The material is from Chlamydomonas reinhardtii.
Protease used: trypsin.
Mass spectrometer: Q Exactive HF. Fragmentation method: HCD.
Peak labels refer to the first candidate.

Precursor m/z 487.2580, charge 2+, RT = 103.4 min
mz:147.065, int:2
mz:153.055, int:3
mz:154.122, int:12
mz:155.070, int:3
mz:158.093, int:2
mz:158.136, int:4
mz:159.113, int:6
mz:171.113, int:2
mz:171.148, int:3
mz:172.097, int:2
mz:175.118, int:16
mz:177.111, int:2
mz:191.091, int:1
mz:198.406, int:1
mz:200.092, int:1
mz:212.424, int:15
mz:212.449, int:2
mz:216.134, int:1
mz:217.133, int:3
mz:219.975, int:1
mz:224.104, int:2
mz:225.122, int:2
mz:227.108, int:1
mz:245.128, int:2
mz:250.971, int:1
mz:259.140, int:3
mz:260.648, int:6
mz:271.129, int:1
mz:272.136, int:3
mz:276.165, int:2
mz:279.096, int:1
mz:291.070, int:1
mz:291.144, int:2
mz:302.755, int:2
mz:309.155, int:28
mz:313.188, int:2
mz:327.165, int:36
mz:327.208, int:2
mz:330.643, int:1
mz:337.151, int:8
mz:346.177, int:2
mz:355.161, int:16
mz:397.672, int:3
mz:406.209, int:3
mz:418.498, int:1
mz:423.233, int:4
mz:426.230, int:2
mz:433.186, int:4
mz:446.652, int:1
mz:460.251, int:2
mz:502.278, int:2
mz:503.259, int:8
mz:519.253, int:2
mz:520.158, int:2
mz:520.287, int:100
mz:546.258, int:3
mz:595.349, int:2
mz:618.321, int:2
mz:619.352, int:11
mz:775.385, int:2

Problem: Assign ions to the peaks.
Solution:
- y1-NH3, 158.09
- y1, 175.12
- PF-CO internal, 217.13
- PF internal, 245.13
- y2-NH3, 259.14
- y4++, 260.65
- y2, 276.17
- a4, 327.17
- b4-H2O, 337.15
- PFT internal, 346.18
- b4, 355.16
- y3-NH3, 406.21
- y3, 423.23
- y4-H2O, 502.28
- y4-NH3, 503.26
- y4, 520.29
- y5, 619.35

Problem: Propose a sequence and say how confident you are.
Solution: [Gln->pyro-Glu]-QGSVVPFTR, near certain

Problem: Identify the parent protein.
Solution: TauD/TfdA-like domain-containing protein (CHLRE_13g569500v5, A0A2K3CZK2), residues 11 to 19; the same sequence is also encoded elsewhere (other genes: 1).

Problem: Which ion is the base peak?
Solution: The ion at m/z 520.287 is y4, corresponding to the last 4 residues (PFTR), charge 1+.